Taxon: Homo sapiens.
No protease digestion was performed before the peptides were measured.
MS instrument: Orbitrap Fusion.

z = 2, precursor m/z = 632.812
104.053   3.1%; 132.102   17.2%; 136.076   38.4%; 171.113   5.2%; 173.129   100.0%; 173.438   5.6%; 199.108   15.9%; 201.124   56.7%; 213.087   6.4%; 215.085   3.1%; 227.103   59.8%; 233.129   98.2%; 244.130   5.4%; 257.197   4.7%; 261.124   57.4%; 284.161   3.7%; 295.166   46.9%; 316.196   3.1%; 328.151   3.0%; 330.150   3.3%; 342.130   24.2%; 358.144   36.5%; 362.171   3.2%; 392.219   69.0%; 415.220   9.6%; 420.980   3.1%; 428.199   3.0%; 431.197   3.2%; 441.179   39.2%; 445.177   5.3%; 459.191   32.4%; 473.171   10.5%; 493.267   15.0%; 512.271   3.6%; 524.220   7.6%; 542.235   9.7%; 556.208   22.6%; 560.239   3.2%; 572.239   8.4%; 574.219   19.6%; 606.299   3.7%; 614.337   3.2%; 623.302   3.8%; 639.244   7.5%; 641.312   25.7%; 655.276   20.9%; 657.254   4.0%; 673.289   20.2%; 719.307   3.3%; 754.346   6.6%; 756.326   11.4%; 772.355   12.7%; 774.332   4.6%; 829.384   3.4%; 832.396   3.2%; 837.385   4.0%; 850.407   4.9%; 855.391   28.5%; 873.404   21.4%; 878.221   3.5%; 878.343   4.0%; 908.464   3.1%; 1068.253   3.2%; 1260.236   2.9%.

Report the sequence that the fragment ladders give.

The neutral mass calculated from the precursor m/z 632.812 and charge 2+ is 1263.609 Da.

With water plus a proton (19.018) as the starting point, the y ladder from the C-terminus reads:
y1 132.102: +113.084 = L/I
y2 295.166: +163.064 = Y
y3 392.219: +97.053 = P
y4 493.267: +101.048 = T
y ion 850.407: +357.140 = a stretch that the mass alone does not identify
Delta mass, final y ion to intact peptide (MH+): 414.21 = a stretch that the mass alone does not identify

Starting from a proton (1.007), the b series reads from the N-terminus:
b2 201.124: +200.117 = a mass that would fit L/I + S, or T + V
b4 415.220: +214.096 = a mass that would fit D + V
b5 512.271: +97.051 = P
b6 641.312: +129.041 = E
b7 772.355: +131.043 = M
b8 873.404: +101.049 = T
Remainder from the last b ion to MH+ minus water: 373.20 = a stretch that the mass alone does not identify

Partial sequence: <200.117><214.096>PEMTPYL. Each L may be isoleucine.

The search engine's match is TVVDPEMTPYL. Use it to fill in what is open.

Gap 200.117 -> TV (200.116)
Gap 214.096 -> VD (214.095)
Calculated mass 1263.606 Da; observed 1263.609 Da.

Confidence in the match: secure
Ions assigned: 104.053 -> M immonium; 132.102 -> y1; 136.076 -> Y immonium; 171.113 -> int. TP-CO; 173.129 -> a2; 199.108 -> int. TP; 201.124 -> b2; 213.087 -> int. DP; 227.103 -> int. PE; 233.129 -> int. PY-CO; 261.124 -> int. PY; 295.166 -> y2; 330.150 -> int. MTP; 342.130 -> int. DPE; 358.144 -> int. PEM; 362.171 -> int. TPY; 392.219 -> y3; 415.220 -> b4; 459.191 -> int. PEMT; 473.171 -> int. DPEM; 493.267 -> y4; 512.271 -> b5; 606.299 -> y5-H2O; 623.302 -> b6-H2O; 641.312 -> b6; 719.307 -> int. PEMTPY; 754.346 -> b7-H2O; 772.355 -> b7; 832.396 -> y7-H2O; 850.407 -> y7; 855.391 -> b8-H2O; 873.404 -> b8